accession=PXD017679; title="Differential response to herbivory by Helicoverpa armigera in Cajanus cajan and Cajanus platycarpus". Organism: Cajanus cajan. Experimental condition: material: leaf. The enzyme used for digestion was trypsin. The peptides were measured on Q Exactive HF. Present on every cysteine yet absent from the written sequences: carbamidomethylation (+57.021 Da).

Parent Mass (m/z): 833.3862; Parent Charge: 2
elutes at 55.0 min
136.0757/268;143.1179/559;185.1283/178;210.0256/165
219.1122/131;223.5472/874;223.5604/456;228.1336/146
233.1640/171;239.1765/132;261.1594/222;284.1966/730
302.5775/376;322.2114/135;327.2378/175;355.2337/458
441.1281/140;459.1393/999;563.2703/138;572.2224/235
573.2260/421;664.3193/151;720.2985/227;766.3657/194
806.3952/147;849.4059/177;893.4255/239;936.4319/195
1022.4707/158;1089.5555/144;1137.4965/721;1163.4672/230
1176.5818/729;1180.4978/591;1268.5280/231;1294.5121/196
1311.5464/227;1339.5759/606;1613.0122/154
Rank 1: GILAMDESNATCGK(carb)R
Reliability: 90%
Runners-up: none
Modified residues: carbamylation on K14 | Chemical formula: C65H112N22O25S2 | Matched intensity: 31% | Bond coverage: 7 of 14 | Measured neutral mass: 1664.758 Da | Order not fixed by the main ion series: G1-L3, D6-E7, N9-A10, C12-R15
Assignments: 563.2703: y4 | 664.3193: y5 | 849.4059: y7 | 936.4319: y8 | 1180.4978: y10 | 1311.5464: y11 | 284.1966: b3 | 355.2337: b4 | 1163.4672: y10-17 | 1294.5121: y11-17 | 143.1179: a2 | 327.2378: a4